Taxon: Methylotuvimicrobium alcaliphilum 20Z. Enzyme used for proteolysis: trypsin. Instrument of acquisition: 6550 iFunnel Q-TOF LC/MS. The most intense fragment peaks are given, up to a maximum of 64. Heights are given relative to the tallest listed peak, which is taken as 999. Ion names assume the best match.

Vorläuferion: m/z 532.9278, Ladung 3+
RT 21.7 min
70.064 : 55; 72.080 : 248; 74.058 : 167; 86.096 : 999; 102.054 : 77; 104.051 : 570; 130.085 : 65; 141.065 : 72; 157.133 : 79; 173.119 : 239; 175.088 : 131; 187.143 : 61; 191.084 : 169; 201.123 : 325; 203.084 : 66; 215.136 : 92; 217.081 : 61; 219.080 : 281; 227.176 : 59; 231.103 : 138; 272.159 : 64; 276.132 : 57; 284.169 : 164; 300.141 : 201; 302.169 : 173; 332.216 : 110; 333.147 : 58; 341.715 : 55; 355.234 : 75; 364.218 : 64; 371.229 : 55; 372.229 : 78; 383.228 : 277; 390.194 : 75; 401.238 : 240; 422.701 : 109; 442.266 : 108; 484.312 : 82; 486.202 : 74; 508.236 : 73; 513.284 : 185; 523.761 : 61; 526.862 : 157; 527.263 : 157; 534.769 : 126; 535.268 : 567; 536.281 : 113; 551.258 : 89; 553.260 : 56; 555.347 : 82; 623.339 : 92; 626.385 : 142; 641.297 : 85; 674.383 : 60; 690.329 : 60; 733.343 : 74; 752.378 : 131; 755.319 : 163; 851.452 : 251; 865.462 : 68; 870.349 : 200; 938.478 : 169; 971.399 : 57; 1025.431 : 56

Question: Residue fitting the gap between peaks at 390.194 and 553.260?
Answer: The residue mass of tyrosine (Y) is 163.063, which matches the gap of 163.066.

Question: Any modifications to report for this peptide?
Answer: Negative.

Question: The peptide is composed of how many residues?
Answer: Length: 15 residues.

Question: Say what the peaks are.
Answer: y3 +DQK at 390.194; y4 +Y at 553.260; y6 +DS at 755.319; y7 +D at 870.349; y8 +T at 971.399; y8++ at 486.202; b2 +IS at 201.123; b4 +GI at 371.229; b5 +L at 484.312; b6 +A at 555.347; b7 +A at 626.385; y1-NH3 at 130.085; y13-NH3++ at 690.329; y14-H2O++ at 733.343; internal-GILA at 355.234; imm L/I at 86.096

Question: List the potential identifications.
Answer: ISGILAATDDSYDQK, near certain, 99%

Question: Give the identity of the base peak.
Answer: The ion observed at m/z 86.096 is imm L/I. It represents the immonium ion of leucine or isoleucine.

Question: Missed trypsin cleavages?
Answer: Missed sites: 0.

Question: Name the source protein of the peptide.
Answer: 3-hexulose-6-phosphate isomerase (hpi1, G4T0K4), residues 10 to 24.